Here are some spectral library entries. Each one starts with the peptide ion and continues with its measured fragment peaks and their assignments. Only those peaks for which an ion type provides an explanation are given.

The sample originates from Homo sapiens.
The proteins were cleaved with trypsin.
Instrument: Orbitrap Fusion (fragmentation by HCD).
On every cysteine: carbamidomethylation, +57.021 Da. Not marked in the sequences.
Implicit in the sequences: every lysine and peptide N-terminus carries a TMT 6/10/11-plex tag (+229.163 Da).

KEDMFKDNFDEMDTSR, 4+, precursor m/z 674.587
• 363.197 → 1.00 y3+
• 416.252 → 0.93 b3++
• 230.169 → 0.61 intact tag
• 653.346 → 0.49 b10+++
• 527.968 → 0.47 b7+++
• 175.118 → 0.45 y1+
• 738.305 → 0.44 y6+
• 1114.443 → 0.32 y9+
• 778.386 → 0.24 b13+++
• 696.363 → 0.23 b11+++
• 932.920 → 0.19 y13++
• 853.333 → 0.19 y7+
• 565.982 → 0.18 b8+++
• 158.092 → 0.18 y1-NH3+
• 609.261 → 0.17 y5+
• 670.584 → 0.16 p-NH3++++ iso1
• 120.080 → 0.16 immonium F
• 670.336 → 0.15 p-NH3++++
• 245.123 → 0.15 y2-NH3+
• 1000.391 → 0.14 y8+
• 1229.460 → 0.14 y10+
• 481.771 → 0.12 b4++
• 841.079 → 0.11 b15+++
Match probability: 99%